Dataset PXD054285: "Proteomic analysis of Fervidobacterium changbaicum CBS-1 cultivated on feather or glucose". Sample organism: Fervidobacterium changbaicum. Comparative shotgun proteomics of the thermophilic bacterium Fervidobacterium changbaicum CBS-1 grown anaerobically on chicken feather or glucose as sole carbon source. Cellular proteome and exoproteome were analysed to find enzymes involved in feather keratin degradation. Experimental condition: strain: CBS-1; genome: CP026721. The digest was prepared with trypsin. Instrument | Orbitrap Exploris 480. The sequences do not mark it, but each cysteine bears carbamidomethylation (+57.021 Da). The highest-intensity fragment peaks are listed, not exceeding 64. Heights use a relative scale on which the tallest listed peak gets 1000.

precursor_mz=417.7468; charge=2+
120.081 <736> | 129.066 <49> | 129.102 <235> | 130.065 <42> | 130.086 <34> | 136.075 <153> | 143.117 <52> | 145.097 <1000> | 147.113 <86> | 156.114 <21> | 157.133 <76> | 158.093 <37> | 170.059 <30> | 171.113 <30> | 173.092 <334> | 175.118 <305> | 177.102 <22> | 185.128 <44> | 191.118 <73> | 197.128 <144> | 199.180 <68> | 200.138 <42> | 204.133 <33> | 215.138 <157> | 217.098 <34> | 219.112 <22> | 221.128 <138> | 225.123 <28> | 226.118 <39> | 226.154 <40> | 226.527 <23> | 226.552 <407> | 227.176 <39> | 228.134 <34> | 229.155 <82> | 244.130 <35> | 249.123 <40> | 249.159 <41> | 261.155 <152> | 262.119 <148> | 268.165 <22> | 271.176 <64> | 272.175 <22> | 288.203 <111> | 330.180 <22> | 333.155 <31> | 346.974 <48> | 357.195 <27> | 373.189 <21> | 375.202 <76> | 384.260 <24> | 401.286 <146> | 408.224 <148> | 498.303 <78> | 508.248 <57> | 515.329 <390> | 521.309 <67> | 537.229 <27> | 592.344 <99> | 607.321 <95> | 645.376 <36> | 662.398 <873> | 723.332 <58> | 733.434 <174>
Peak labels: a2 (145.097), y5 (662.398), imm. F (120.081), y4 (515.329), b2 (173.092), y1 (175.118), y6 (733.434), int. FN (262.119), y3 (401.286), y2 (288.203), y4-NH3 (498.303), int. FNI (375.202), int. AF-CO (191.118), int. IL-CO (199.180), y2-NH3 (271.176), int. NI-CO (200.138), int. IL (227.176), y1-NH3 (158.093), y5-NH3 (645.376), int. NI (228.134), int. AFN (333.155), y3-NH3 (384.260), int. AF (219.112)
Leading candidate: TAFNILR
ID confidence: 0.99
Modified residues: none
Calculated monoisotopic mass: 833.4759 Da
Taxon: Fervidobacterium changbaicum
Residues whose order the peaks leave open: none